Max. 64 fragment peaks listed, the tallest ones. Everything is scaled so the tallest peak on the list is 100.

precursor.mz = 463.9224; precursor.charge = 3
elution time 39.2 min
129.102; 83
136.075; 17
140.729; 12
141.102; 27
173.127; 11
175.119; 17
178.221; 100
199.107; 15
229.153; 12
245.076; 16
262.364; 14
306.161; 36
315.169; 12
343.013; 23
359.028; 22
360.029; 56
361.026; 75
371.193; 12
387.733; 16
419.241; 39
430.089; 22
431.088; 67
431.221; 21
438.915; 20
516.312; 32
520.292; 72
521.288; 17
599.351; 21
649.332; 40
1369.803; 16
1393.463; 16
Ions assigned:
175.119,y1
306.161,y2
419.241,y3
520.292,y4
649.332,y5
371.193,int QLE
Matches:
1) KQLEK(gg)ETLMR [98%]
Mods: a diglycine remnant of ubiquitin on K5
Molecular formula: C58H104N18O19S
Explained intensity: 23%
Backbone bonds with an ion: 5 of 9
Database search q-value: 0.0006
From protein: Lamin-B2 (LMNB2, Q03252)
Species: Homo sapiens
Precursor neutral mass: 1388.745 Da
Stretches of unproven order: K1-K5

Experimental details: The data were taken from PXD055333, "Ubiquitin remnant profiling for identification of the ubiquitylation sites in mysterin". Derived from Homo sapiens. Conditions of this sample: strain: HEK293T; material: cells; genotype: mysterin wild type overexpression; extract: K-ε-GG ubiquitin remnant peptide enrichment. Digestion enzyme: trypsin. Fragmentation was carried out by HCD, with Orbitrap Fusion Lumos as the instrument.